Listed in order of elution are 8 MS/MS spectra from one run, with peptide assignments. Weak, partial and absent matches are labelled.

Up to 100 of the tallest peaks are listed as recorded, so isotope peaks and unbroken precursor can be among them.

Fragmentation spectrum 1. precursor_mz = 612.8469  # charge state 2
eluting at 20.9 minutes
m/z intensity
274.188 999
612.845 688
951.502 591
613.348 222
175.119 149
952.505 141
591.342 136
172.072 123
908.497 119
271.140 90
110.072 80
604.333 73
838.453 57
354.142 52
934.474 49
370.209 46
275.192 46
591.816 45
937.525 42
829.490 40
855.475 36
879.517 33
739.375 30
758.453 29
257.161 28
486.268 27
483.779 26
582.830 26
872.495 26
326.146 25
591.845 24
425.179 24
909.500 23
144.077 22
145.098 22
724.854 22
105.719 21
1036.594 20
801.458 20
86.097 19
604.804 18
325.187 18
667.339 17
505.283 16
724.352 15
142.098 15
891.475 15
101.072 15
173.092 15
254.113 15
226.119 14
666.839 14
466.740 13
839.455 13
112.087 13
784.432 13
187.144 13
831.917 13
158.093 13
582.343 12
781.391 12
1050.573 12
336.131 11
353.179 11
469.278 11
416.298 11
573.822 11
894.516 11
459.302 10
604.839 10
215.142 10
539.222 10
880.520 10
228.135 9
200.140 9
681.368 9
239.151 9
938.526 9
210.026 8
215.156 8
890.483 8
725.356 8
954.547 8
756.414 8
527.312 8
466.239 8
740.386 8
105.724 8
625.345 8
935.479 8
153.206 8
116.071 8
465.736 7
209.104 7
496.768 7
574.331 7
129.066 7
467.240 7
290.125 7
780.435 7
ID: [Carbamyl]-QVVVNRPDVR
Est. probability: 0.90
Alternatives: -
Precursor mass error: +4.7 ppm
Matched intensity: 73%
Measured neutral mass: 1223.679 Da
Identified fragments:
ion	m/z
immonium Q	101.072
immonium R-NH3	112.087
a1	144.077
y1-NH3	158.093
b1	172.072
y1	175.119
b2-NH3	254.113
y2-NH3	257.161
b2	271.140
y2	274.188
y2 isotope	275.192
b3-NH3	353.179
b3	370.209
b4	469.278
y4	486.268
y9^2	527.312
p-NH3^2	604.333
p-NH3^2 isotope	604.839
p^2	612.845
p^2 isotope	613.348
y5-NH3	625.345
y6	756.414
y7-NH3	838.453
y7-NH3 isotope	839.455
y7	855.475
b8-NH3	934.474
b8-NH3 isotope	935.479
y8-NH3	937.525
y8-NH3 isotope	938.526
b8	951.502
b8 isotope	952.505
y8	954.547
y9-NH3	1036.594
b9	1050.573

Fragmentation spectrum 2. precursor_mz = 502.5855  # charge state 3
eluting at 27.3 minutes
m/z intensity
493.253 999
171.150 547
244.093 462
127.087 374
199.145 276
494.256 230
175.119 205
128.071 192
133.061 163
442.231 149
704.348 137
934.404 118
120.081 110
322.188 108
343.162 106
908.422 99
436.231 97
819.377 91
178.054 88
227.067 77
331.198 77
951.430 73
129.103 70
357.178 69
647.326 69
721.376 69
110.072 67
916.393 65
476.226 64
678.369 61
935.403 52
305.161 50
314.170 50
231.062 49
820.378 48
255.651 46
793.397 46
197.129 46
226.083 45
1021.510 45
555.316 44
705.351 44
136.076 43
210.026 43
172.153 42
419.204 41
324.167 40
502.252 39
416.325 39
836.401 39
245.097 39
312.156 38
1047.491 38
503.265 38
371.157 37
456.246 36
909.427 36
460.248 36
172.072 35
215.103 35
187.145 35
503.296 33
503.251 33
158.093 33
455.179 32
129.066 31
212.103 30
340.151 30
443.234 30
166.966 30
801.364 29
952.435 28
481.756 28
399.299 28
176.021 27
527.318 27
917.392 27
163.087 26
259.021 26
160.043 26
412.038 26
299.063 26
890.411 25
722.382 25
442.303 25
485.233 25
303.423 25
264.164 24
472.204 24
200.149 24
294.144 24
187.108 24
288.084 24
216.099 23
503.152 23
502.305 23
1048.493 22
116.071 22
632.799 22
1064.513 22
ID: VVDQIDDGK[Carbamyl]GNFR
Est. probability: 0.90
Alternatives: -
Precursor mass error: +5.1 ppm
Matched intensity: 64%
Measured neutral mass: 1504.735 Da
Identified fragments:
ion	m/z
immonium F	120.081
y1-NH3	158.093
a2	171.150
int GN	172.072
a2 isotope	172.153
y1	175.119
int VD-CO	187.108
b2	199.145
b2 isotope	200.149
int VD	215.103
int DQ-CO	216.099
int DD	231.062
int DQ	244.093
int DQ isotope	245.097
int DDG	288.084
y2-NH3	305.161
b3	314.170
y2	322.188
y5-NH3^2	324.167
int VDQ	343.162
int DQI	357.178
y3-NH3	419.204
y3	436.231
b4	442.231
b4 isotope	443.234
int VDQI	456.246
int DQID	472.204
y4	493.253
y4 isotope	494.256
a5	527.318
b5	555.316
y5-NH3	647.326
y6-NH3	704.348
y6-NH3 isotope	705.351
y6	721.376
y6 isotope	722.382
y7-NH3	819.377
y7-NH3 isotope	820.378
y7	836.401
y8-NH3	934.404
y8-NH3 isotope	935.403
y8	951.430
y8 isotope	952.435
y9-NH3	1047.491
y9-NH3 isotope	1048.493
y9	1064.513

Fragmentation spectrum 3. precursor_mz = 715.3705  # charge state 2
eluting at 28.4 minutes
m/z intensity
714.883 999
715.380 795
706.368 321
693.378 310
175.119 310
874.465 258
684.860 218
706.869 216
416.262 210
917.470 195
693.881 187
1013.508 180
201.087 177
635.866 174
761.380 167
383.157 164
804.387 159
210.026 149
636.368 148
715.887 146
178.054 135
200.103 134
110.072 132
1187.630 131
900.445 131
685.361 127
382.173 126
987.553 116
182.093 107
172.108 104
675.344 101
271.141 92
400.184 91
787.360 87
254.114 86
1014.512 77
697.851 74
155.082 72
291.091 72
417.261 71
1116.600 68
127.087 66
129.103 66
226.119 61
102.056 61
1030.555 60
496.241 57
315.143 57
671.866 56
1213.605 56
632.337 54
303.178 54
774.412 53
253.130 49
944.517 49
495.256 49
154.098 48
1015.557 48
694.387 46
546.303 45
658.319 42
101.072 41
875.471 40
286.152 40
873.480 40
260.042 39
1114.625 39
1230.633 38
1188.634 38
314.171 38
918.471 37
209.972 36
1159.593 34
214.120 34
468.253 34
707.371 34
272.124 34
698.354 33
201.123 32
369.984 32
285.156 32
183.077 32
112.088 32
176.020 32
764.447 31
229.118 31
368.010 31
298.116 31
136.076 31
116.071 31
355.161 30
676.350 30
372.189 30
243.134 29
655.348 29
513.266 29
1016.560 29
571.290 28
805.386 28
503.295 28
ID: QAAEILEEEAK[Carbamyl]R
Est. probability: 0.90
Alternatives: -
Precursor mass error: +3.9 ppm
Matched intensity: 35%
Measured neutral mass: 1428.726 Da
Identified fragments:
ion	m/z
a1	101.072
immonium E	102.056
immonium R-NH3	112.088
a2	172.108
y1	175.119
b2-H2O	182.093
b2-NH3	183.077
b2	200.103
int AE	201.087
int EI	243.134
b3-H2O	253.130
b3-NH3	254.114
b3	271.141
int AAE	272.124
int AEI	314.171
a4	372.189
b4-H2O	382.173
b4-NH3	383.157
b4	400.184
b5-H2O	495.256
b5-NH3	496.241
b5	513.266
y4	546.303
y5-NH3	658.319
y5	675.344
y5 isotope	676.350
p-H2O^2	706.368
p-H2O^2 isotope	706.869
p-H2O^2 2nd isotope	707.371
y6-NH3	787.360
y6	804.387
y6 isotope	805.386
y7-NH3	900.445
y7	917.470
y7 isotope	918.471
y8	1030.555
y9	1159.593
y10-NH3	1213.605
y10	1230.633

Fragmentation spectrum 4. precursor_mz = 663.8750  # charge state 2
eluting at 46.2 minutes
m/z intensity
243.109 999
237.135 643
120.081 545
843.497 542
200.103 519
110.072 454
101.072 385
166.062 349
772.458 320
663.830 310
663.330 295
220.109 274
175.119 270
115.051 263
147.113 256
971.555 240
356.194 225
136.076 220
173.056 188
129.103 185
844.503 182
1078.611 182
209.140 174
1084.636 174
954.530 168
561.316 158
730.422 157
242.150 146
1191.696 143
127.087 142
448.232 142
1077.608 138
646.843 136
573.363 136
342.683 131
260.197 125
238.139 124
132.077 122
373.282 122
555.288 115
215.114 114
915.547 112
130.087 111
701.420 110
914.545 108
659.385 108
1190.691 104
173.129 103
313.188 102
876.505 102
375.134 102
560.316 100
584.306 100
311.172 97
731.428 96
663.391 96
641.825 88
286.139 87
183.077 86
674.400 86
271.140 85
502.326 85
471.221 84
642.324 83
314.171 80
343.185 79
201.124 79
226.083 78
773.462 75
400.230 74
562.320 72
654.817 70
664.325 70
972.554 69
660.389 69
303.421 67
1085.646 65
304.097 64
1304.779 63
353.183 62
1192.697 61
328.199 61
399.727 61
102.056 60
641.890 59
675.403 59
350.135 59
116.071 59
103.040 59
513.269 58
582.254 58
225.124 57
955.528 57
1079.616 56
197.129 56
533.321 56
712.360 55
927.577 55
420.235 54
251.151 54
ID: [Carbamyl]-AQLQAAQAELIK
Est. probability: 0.85
Alternatives: -
Precursor mass error: +3.9 ppm
Matched intensity: 37%
Measured neutral mass: 1325.735 Da
Identified fragments:
ion	m/z
immonium Q	101.072
immonium E	102.056
b1	115.051
y1-H2O	129.103
y1-NH3	130.087
y1	147.113
a2	215.114
b2-NH3	226.083
b2	243.109
y2	260.197
int QAA	271.140
int LQA	313.188
int AEL	314.171
a3	328.199
b3	356.194
y3	373.282
y4	502.326
b5	555.288
y5	573.363
y6	701.420
y7	772.458
y7 isotope	773.462
y8	843.497
y8 isotope	844.503
y9-NH3	954.530
y9-NH3 isotope	955.528
y9	971.555
y9 isotope	972.554
y10	1084.636
y10 isotope	1085.646

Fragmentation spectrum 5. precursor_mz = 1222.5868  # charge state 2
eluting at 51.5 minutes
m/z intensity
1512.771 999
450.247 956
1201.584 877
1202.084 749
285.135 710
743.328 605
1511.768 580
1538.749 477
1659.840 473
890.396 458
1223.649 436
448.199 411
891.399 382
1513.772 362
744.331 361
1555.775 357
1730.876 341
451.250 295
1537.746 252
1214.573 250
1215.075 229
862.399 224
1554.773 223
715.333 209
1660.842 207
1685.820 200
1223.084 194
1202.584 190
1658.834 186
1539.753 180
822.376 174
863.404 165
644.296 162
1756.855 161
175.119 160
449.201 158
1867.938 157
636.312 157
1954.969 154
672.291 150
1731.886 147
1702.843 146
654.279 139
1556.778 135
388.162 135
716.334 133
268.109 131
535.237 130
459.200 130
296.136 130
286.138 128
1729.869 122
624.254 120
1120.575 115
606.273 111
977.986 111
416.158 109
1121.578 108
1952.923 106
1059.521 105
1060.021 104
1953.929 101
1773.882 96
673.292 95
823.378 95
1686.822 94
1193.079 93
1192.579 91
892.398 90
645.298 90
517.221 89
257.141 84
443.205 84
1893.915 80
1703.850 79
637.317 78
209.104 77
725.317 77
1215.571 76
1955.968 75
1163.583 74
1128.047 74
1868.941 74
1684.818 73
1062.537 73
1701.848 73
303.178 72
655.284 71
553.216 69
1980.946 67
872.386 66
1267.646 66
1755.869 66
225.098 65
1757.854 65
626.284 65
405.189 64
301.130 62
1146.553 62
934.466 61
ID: no peptide assigned
Measured neutral mass: 2443.159 Da

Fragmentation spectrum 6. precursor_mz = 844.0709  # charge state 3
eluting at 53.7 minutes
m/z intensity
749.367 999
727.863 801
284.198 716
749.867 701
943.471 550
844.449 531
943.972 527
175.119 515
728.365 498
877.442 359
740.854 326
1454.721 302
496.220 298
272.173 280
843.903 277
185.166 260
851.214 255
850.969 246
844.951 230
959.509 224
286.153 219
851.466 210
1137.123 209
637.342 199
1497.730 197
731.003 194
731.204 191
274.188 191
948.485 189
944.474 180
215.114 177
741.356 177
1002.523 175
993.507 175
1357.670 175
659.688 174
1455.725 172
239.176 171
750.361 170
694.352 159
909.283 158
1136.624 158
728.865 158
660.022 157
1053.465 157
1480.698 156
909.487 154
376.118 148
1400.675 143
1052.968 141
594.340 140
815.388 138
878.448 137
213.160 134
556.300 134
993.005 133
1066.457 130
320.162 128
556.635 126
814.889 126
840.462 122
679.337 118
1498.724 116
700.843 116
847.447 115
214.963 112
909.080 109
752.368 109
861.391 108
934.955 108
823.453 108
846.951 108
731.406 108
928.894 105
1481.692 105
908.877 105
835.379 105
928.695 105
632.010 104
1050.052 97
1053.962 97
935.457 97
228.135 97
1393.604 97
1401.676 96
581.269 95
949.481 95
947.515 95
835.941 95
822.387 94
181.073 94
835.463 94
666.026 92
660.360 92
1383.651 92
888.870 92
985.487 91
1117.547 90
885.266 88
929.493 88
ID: AVLVGSMEDMPPWDHLDYAGK[Carbamyl]R
Est. probability: 0.85
Alternatives: -
Precursor mass error: +5.1 ppm
Matched intensity: 30%
Measured neutral mass: 2529.191 Da
Identified fragments:
ion	m/z
y1	175.119
b3	284.198
int MED	376.118
int PPWD	496.220
y5	637.342
y11^2	700.843
y12-NH3^2	740.854
y12-NH3^2 isotope	741.356
y12^2	749.367
y12^2 isotope	749.867
y6	752.368
y13^2	814.889
y13^2 isotope	815.388
y8-NH3	985.487
y8	1002.523
y9	1117.547
y11-NH3	1383.651
y11	1400.675
y11 isotope	1401.676
y12-NH3	1480.698
y12-NH3 isotope	1481.692
y12	1497.730
y12 isotope	1498.724

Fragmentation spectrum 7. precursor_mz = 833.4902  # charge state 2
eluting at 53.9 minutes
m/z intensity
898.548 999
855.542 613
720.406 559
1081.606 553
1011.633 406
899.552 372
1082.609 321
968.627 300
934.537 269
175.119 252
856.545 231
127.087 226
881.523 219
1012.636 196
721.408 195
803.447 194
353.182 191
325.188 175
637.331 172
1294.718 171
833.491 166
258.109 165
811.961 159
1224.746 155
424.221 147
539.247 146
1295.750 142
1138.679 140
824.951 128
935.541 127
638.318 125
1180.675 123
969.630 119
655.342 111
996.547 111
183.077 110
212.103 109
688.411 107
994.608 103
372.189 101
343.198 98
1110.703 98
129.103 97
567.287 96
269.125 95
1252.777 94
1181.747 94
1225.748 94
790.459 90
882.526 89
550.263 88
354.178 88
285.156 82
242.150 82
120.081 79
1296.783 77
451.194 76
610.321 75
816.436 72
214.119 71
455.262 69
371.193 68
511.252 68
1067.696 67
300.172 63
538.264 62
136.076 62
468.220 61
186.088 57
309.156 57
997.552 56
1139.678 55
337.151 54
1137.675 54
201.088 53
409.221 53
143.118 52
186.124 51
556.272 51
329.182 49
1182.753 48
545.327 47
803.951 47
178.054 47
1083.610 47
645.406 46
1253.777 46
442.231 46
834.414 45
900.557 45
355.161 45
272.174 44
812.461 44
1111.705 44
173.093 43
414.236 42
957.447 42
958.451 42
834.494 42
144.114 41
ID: EAGLANVLPIGAITK[Carbamyl]R
Est. probability: 0.90
Alternatives: -
Precursor mass error: +5.1 ppm
Matched intensity: 40%
Measured neutral mass: 1664.966 Da
Identified fragments:
ion	m/z
a2	173.093
y1	175.119
b2-H2O	183.077
b2	201.088
int AGL	242.150
b3	258.109
int ANV	285.156
a4	343.198
b4-H2O	353.182
b4	371.193
a5	414.236
b5-H2O	424.221
b5	442.231
b6-H2O	538.264
b6-NH3	539.247
b6	556.272
b7-H2O	637.331
b7-NH3	638.318
b7	655.342
y6	688.411
p^2	833.491
y8-NH3	881.523
y8-NH3 isotope	882.526
y8	898.548
y8 isotope	899.552
y8 2nd isotope	900.557
y9-NH3	994.608
y9	1011.633
y9 isotope	1012.636
y10	1110.703
y10 isotope	1111.705
y11	1224.746
y11 isotope	1225.748

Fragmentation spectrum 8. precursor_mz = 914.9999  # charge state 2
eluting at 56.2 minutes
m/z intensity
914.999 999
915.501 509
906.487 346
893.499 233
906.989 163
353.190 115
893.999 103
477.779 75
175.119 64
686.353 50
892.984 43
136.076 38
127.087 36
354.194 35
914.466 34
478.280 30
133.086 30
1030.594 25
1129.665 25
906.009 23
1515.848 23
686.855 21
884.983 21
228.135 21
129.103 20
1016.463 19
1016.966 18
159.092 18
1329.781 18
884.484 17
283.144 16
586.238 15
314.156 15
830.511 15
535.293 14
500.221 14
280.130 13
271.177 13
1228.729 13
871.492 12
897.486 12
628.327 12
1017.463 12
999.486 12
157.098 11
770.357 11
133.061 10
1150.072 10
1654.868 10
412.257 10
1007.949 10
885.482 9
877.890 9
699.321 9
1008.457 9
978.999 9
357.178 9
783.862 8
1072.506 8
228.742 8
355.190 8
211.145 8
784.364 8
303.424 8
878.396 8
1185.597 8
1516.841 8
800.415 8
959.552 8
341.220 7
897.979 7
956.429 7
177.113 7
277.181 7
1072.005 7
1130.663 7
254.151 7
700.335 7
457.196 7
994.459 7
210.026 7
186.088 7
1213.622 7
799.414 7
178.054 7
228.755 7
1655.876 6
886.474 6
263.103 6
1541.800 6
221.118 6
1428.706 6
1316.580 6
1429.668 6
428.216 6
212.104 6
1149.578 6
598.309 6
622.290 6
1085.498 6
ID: [Carbamyl]-NRGETVVAETLTGGLLR
Est. probability: 0.70
Alternatives: -
Measured neutral mass: 1827.985 Da
Identified fragments:
ion	m/z
y1	175.119
int GGL	228.135
y2-NH3	271.177
b2	314.156
int GGLL	341.220
b4	500.221
b11-H2O^2	598.309
b13^2	686.353
b13^2 isotope	686.855
b6	700.335
b7	799.414
y8	830.511
p-H2O^2	906.009
p-NH3^2	906.487
p-NH3^2 isotope	906.989
p^2	914.999
p^2 isotope	915.501
y9	959.552
b9	999.486
y10	1030.594
y11	1129.665
y11 isotope	1130.663
b11	1213.622
y12	1228.729
y13	1329.781
b14	1428.706
y15	1515.848
y15 isotope	1516.841
b15	1541.800
b16	1654.868
b16 isotope	1655.876

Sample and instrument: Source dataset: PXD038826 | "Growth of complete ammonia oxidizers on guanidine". The sample was sourced from Candidatus Nitrospira inopinata. Proteomics of the comammox bacterium Nitrospira inopinata grown on guanidine or ammonium as sole substrate. The design compares protein expression between the two substrate treatments, with replicate cultures. The protein sample was treated with trypsin for digestion. Fragmentation was carried out by HCD, with Q Exactive HF as the instrument.